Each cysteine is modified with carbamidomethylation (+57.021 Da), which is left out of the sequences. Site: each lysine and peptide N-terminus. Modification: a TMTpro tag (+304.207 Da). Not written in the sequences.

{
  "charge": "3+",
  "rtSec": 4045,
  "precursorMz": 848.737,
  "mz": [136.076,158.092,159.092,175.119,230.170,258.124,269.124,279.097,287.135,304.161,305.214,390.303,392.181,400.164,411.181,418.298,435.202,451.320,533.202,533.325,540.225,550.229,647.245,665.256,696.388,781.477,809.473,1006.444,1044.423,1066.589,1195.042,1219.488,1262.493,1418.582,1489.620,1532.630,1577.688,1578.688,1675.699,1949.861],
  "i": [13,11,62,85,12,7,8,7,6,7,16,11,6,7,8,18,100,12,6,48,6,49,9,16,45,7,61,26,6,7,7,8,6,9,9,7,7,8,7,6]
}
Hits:
#1 LDYLWAAQAEEERDDMER - high
Modified residues: only the fixed ones
Share of listed intensity explained: 86%
Species: Rattus norvegicus
Precursor neutral mass: 2543.189 Da
Residues whose order the peaks leave open: W5-A6, A7-E10
Annotation:
136.076: Y immonium
158.092: y1-NH3+
159.092: W immonium
175.119: y1+
258.124: int WA
279.097: int DY
287.135: y2-NH3+
304.161: y2+
305.214: tag ion
390.303: a1+
392.181: int DYL
411.181: y6++
418.298: b1+
435.202: y3+
533.202: y4-NH3+
533.325: b2+
540.225: y8++
550.229: y4+
647.245: y5-H2O+
665.256: y5+
696.388: b3+
781.477: a4+
809.473: b4+
1006.444: y16++
1066.589: b6+
1262.493: y10-NH3+
1532.630: y13-NH3+

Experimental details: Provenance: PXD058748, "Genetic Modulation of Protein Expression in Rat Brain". The analysed material came from Rattus norvegicus. Sample details: material: whole brain. Protease used: trypsin. Tandem mass spectra were obtained on Orbitrap Fusion by means of HCD fragmentation.